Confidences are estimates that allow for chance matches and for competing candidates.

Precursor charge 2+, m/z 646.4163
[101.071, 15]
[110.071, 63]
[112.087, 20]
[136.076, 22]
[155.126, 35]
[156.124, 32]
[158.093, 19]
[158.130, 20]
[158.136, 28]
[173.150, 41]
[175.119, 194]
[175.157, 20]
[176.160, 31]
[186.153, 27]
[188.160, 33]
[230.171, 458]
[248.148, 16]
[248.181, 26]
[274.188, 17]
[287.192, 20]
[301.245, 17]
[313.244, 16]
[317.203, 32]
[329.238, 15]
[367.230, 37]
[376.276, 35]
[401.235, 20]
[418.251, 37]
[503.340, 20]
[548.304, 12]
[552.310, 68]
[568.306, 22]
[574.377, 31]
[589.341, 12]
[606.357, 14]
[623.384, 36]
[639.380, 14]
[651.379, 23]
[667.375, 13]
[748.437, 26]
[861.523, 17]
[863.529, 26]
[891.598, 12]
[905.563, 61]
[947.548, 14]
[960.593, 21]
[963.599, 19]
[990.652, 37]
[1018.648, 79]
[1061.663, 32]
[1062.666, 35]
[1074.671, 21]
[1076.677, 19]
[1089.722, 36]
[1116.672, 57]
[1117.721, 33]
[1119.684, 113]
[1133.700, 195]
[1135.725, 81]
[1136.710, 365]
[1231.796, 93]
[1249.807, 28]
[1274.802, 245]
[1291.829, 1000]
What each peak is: 175.119 [y1] | 274.188 [y2] | 891.598 [y5] | 287.192 [b1] | 401.235 [b2] | 548.304 [b3] | 905.563 [b4] | 1018.648 [b5] | 1117.721 [b6] | 158.093 [y1-17] | 990.652 [a5] | 1089.722 [a6] | 1291.829 [p] | 112.087 [imm(R-17)] | 230.171 [tag ion]
Rank 1: (+229.16)-GNFK(+229.16)LVR, probability 90%
PTMs: a TMT 6/10/11-plex tag on the N-terminus and a TMT 6/10/11-plex tag on K4; Formula: C54[13C]8H104N14[15N]2O13; Mass error: +0.2 ppm; Explained intensity: 47%; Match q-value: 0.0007; Source protein: Eukaryotic translation initiation factor 2 subunit 3 (EIF2S3, P41091); Location: 122-128; Organism: Homo sapiens; Precursor neutral mass: 1290.818 Da; Order not fixed by the main ion series: none

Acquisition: The biological source of the sample is Homo sapiens. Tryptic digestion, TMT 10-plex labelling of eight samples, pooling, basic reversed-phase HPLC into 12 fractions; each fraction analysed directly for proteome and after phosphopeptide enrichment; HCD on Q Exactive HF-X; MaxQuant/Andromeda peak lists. Proteins were cut into peptides with trypsin. These spectra were measured on Q Exactive HF-X. The peak lists were processed by MaxQuant, which moves fragments of known charge to their 1+ m/z.